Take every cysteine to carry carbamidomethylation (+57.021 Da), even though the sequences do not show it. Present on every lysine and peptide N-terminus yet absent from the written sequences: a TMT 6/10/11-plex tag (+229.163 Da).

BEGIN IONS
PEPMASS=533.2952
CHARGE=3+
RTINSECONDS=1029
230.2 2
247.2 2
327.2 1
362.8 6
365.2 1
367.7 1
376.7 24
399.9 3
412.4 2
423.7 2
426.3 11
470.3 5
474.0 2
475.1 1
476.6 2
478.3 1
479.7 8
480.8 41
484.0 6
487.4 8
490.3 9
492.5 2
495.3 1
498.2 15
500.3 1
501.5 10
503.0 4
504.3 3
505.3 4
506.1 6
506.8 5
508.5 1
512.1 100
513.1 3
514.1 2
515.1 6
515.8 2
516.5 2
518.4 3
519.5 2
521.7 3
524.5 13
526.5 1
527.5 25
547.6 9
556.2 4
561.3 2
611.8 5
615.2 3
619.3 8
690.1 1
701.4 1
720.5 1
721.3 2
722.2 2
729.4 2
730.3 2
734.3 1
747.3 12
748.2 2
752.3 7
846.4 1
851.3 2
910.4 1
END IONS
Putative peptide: QEQHVQNEK [confident, 99%]
Formula: C62[13C]8H114N18[15N]2O22
Intensity explained: 33%
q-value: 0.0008
From protein: cAMP-dependent protein kinase catalytic subunit PRKX (Prkx, Q922R0)
Taxon: Mus musculus
Observed mass: 1596.864 Da
Order not shown by the fragments: Q1-E2, E8-K9
Explained peaks: b4²⁺ = 376.7 | y5²⁺ = 423.7 | b5²⁺ = 426.3 | b2-NH3 = 470.3 | b2 or y2-H2O = 487.4 | b6²⁺ = 490.3 | y6²⁺ = 492.5 | y2 = 505.3 | prec-H2O³⁺ = 527.5 | b7²⁺ or y7-H2O²⁺ = 547.6 | y7²⁺ = 556.2 | b3 = 615.2 | y3 = 619.3 | y4-H2O = 729.4 | y4 = 747.3 | y4 13C = 748.2 | b4 = 752.3

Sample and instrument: The sample was obtained from Mus musculus. The study asks how loss of sacsin, the protein mutated in the inherited cerebellar ataxia ARSACS, causes cellular deficits. Sacsin knockout and wild type human SH-SY5Y cells and mouse primary cortical neurons were profiled by proteome, phosphoproteome, kinome and surfaceome analyses. The single run here is a TMT-multiplexed primary neuron proteome search result that combines both genotypes. Digestion enzyme: trypsin. For these spectra the fragmentation method was CID. Fragment m/z values are accurate only to about 0.5.